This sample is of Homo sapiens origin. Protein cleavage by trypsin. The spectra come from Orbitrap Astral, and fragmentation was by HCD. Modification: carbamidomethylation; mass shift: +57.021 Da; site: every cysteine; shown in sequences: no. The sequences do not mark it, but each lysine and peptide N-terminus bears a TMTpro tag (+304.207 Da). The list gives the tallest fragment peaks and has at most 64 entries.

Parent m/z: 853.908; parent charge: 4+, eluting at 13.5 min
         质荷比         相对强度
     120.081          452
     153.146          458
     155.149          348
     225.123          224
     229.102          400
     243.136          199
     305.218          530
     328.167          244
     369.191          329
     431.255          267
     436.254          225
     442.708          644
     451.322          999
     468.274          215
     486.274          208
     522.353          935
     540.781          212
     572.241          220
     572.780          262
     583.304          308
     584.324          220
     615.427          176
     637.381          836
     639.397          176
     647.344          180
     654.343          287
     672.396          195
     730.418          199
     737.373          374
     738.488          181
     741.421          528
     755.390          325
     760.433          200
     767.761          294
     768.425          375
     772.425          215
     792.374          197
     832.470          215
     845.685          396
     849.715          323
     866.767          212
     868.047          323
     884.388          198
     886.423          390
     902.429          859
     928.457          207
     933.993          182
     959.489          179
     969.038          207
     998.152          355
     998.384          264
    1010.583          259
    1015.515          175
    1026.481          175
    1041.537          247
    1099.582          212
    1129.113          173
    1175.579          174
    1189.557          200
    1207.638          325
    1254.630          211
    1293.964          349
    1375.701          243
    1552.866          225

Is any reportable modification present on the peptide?
Yes. The peptide carries the following: oxidation on M5.

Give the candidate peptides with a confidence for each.
YDATM(+15.99)IEINPMVEDSDGAVLCMDAK - 98%

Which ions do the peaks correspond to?
451.322  y1
522.353  y2
637.381  y3
768.425  y4
928.457  y5
1041.537  y6
468.274  b1
583.304  b2
654.343  b3
755.390  b4
902.429  b5
1015.515  b6
737.373  b4-H2O
328.167  int(PMV)
572.241  int(PMVED)